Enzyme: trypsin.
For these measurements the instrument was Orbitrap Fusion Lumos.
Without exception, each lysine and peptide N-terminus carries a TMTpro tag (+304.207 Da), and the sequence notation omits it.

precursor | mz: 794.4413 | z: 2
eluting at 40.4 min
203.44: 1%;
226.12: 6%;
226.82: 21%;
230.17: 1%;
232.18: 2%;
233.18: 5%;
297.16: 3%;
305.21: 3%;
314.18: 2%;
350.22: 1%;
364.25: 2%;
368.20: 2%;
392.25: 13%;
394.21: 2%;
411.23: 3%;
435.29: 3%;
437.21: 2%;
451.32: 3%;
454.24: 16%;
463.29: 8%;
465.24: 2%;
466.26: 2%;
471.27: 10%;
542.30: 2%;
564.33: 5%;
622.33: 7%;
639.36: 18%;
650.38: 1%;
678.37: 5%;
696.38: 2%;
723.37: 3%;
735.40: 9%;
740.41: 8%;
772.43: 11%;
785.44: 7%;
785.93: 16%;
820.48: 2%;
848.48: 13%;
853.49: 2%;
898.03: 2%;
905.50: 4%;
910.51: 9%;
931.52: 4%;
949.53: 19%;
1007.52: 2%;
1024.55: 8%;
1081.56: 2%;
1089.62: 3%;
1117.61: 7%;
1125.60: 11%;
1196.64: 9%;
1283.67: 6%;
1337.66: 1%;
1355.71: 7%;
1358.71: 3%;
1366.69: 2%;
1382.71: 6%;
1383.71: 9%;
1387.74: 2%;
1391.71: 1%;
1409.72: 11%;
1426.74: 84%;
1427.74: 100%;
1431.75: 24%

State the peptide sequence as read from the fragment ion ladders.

The precursor at m/z 794.4413, charge 2+, has a neutral mass of 1586.868 Da.

The y ladder begins at 19.018 (water plus a proton) and is read from the C-terminus:
y 471.27: +452.25 = a gap, not read here
y 542.30: +71.03 = A
y 639.36: +97.06 = P
y 740.41: +101.05 = T
y 853.49: +113.08 = L/I
y 910.51: +57.02 = G
y 1024.55: +114.04 = N
y 1125.60: +101.05 = T
y 1196.64: +71.04 = A
Gap between the last y ion and the whole peptide (MH+): 391.24 = S with the terminal +304.21

b series | from N-terminus | start H+ (1.007):
b1 392.25: +391.24 = S with the terminal +304.21
b2 463.29: +71.04 = A
b3 564.33: +101.04 = T
b4 678.37: +114.04 = N
b5 735.40: +57.03 = G
b6 848.48: +113.08 = L/I
b7 949.53: +101.05 = T
b9 1117.61: +168.08 = a gap that may be A + P (this step gives no order)
Difference between MH+ less water and the last b ion: 452.25 = a gap, not read here

Sequence with mass gaps: SATNGLTPA[452.25 Da]. Read L as L or I.

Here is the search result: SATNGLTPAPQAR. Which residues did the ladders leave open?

PQAR accounts for the 452.25 gap (calc. 452.250).
Calculated mass 1586.870 Da; observed 1586.868 Da.

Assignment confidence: 99%
Peak labels: 471.27 -> y4, 542.30 -> y5, 639.36 -> y6, 740.41 -> y7, 853.49 -> y8, 910.51 -> y9, 1024.55 -> y10, 1125.60 -> y11, 1196.64 -> y12, 392.25 -> b1, 463.29 -> b2, 564.33 -> b3, 678.37 -> b4, 735.40 -> b5, 848.48 -> b6, 949.53 -> b7, 1117.61 -> b9, 454.24 -> y4-NH3, 622.33 -> y6-NH3, 723.37 -> y7-NH3, 1007.52 -> y10-NH3, 931.52 -> b7-H2O, 364.25 -> a1, 435.29 -> a2, 650.38 -> a4, 820.48 -> a6, 1089.62 -> a9, 785.44 -> precursor-H2O(2+), 785.93 -> precursor-NH3(2+), 297.16 -> APQ internal, 394.21 -> PAPQ internal, 465.24 -> PAPQA internal, 305.21 -> tag ion